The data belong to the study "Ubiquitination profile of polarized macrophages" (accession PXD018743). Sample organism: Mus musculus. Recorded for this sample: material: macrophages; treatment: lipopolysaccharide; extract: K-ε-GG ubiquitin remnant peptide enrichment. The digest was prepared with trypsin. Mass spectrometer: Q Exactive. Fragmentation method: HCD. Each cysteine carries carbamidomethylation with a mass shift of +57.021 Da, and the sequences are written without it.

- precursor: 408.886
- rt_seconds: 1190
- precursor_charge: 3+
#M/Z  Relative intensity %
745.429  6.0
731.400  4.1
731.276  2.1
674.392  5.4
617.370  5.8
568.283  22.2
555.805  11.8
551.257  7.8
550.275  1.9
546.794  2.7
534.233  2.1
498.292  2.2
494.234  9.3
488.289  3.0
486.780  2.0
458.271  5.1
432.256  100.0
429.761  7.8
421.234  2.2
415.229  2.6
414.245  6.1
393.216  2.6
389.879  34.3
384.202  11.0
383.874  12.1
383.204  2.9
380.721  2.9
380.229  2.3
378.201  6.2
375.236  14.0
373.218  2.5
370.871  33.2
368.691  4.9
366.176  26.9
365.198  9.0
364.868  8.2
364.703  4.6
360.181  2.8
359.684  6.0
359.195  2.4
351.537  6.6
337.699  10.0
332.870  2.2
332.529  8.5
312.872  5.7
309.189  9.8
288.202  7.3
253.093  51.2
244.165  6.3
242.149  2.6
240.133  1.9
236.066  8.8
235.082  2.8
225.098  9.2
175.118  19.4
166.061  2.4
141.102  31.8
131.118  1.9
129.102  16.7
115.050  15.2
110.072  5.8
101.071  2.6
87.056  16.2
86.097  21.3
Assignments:
| m/z | ion |
|---|---|
| 175.12 | y1 |
| 288.20 | y2 |
| 375.24 | y3 |
| 432.26 | y4 |
| 674.39 | y5 |
| 337.70 | y5 2+ |
| 486.78 | y8 2+ |
| 253.09 | b2 |
| 366.18 | b3 |
| 494.23 | b4 |
| 551.26 | b5 |
| 414.25 | y4-H2O |
| 415.23 | y4-NH3 |
| 421.23 | y7-H2O 2+ |
| 546.79 | y9-NH3 2+ |
| 235.08 | b2-H2O |
| 534.23 | b5-NH3 |
| 225.10 | a2 |
| 242.15 | IQ internal |
| 86.10 | Imm-L/I |
| 101.07 | Imm-Q |
| 110.07 | Imm-H |
Best match: DHIQGK[+114.0429]GSIR
Match probability: 99%
Modified residues: a diglycine remnant of ubiquitin on K6; Formula: C50H85N19O17; Calculated monoisotopic mass: 1223.6371 Da; Explained intensity: 47%; Bond coverage: 8 of 9; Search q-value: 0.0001; Precursor neutral mass: 1223.636 Da; Residues the ladder does not order: D1-H2